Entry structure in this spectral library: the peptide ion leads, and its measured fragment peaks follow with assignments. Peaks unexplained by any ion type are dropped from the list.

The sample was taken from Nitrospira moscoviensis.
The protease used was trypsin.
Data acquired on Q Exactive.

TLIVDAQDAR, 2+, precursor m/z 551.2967
84.045	3	immonium Q-NH3
86.097	81	immonium L/I
101.071	10	immonium Q
112.087	4	immonium R-NH3
158.092	6	y1-NH3
175.118	20	y1
185.164	20	int. IV-CO
187.143	100	a2
213.159	6	int. IV
215.138	69	b2
246.155	39	y2
328.186	2	int. IVD
328.222	9	b3
489.241	3	y4
560.277	27	y5
675.302	31	y6
774.369	39	y7
887.452	28	y8
How sure: confident

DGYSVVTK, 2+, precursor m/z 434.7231
72.081	25	immonium V
84.081	25	immonium K-NH3
88.039	16	a1
129.102	26	y1-H2O
130.086	13	y1-NH3
136.075	100	immonium Y
145.060	13	a2
147.112	21	y1
159.113	3	int. SV-CO
173.055	7	b2
187.107	9	int. SV
201.123	4	int. VT
230.149	4	y2-H2O
248.159	22	y2
347.228	10	y3
446.291	3	y4
515.313	3	y5-H2O
533.326	16	y5
696.385	3	y6
How sure: confident

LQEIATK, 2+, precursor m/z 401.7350
74.060	6	immonium T
84.045	3	immonium E-H2O
84.081	13	immonium K-NH3
86.097	100	immonium L/I
101.071	2	immonium Q
102.055	2	immonium E
129.102	20	y1-H2O
130.086	9	y1-NH3
147.112	16	y1
225.122	4	b2-NH3
230.148	4	y2-H2O
242.149	5	b2
248.159	9	y2
319.196	8	y3
336.188	2	y6-H2O^2
354.164	3	b3-NH3
432.279	4	y4
561.323	6	y5
672.356	4	y6-NH3
How sure: confident

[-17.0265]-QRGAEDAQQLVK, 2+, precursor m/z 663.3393
101.071	95	immonium Q
129.066	22	int. GA
129.102	81	y1-H2O
130.086	60	y1-NH3
147.112	100	y1
200.101	12	int. AQ
246.180	55	y2
268.138	19	b2
308.133	14	b3-NH3
320.637	10	b6^2
356.153	31	b7^2
359.262	20	y3
411.175	11	b8-H2O^2
420.181	29	b8^2
484.210	31	b9^2
525.235	25	b5
640.265	88	b6
654.818	13	parent-NH3^2
686.419	13	y6
711.297	35	b7
839.362	59	b8
967.417	96	b9
1080.506	53	b10
1179.553	17	b11
How sure: confident

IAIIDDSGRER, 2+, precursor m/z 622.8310
86.097	100	immonium L/I
112.087	7	immonium R-NH3
157.132	21	a2
158.091	5	y1-NH3
175.118	32	y1
185.128	41	b2
294.144	4	y5-NH3^2
298.210	16	b3
302.660	39	y5^2
304.160	6	y2
360.174	29	y6^2
474.226	7	y8^2
530.772	15	y9^2
566.288	16	y10^2
587.282	5	y5-NH3
604.308	14	y5
613.824	6	parent-H2O^2
702.313	5	y6-NH3
719.336	6	y6
817.333	15	y7-NH3
834.361	5	y7
930.415	13	y8-NH3
947.437	7	y8
1042.524	4	y9-H2O
1043.495	6	y9-NH3
How sure: confident

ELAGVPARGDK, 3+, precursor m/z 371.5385
84.045	15	immonium E-H2O
84.081	24	immonium K-NH3
86.097	100	immonium L/I
102.055	10	a1
129.102	50	y1-H2O
130.086	12	y1-NH3
147.112	17	y1
215.138	40	a2
225.122	6	b2-H2O
243.133	8	b2
296.158	6	b3-H2O
313.172	8	y6-H2O^2
313.667	4	y6-NH3^2
322.178	72	y6^2
400.225	5	y8^2
497.243	15	int. PARGD
546.296	7	y5
625.336	3	y6-H2O
643.349	48	y6
How sure: confident